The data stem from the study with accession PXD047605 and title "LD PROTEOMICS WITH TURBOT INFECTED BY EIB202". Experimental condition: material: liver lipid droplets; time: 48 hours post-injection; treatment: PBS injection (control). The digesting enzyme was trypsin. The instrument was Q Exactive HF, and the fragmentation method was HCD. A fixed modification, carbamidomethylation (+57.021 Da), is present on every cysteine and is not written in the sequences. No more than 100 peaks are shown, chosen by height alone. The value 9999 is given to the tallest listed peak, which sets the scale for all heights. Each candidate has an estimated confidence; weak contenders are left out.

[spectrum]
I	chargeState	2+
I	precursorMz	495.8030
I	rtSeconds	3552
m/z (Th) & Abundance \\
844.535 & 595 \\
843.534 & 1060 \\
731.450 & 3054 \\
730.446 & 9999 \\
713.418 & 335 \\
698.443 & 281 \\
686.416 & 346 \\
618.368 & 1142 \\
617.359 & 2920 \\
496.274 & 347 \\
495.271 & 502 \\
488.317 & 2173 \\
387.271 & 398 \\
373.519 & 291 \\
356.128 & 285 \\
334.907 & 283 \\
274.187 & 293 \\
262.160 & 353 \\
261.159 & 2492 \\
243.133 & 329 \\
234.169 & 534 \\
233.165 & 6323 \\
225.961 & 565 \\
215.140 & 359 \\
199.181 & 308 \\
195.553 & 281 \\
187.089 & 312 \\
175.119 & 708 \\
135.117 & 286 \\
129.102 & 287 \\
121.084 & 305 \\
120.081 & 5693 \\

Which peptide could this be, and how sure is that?
1. FLLETLVR	0.99

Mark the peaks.
ion	m/z
y(1)	175.119
y(2)	274.187
y(3)	387.271
y(4)	488.317
y(5)	617.359
y(6)	730.446
y(7)	843.534
b(2)	261.159
y(6)-NH3	713.418
a(2)	233.165
internal TL	215.140
internal LE	243.133
immonium F	120.081
immonium F M+1	121.084
a(2) M+1	234.169
b(2) M+1	262.160
y(5) M+1	618.368
y(6) M+1	731.450
y(7) M+1	844.535

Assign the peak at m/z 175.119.
The ion at m/z 175.119 is y(1), corresponding to the last residue (R), charge 1+.

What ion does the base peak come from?
m/z 730.446 is assigned as y(6), that is, the last 6 residues (LETLVR), charge 1+.

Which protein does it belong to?
Rab-GAP TBC domain-containing protein (rabgap1l, A0A8D3DHS4), residues 418 to 425 (not unique: other genes encoding it, 2).

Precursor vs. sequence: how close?
With a calculated m/z of 495.8028, the error comes to +0.5 ppm.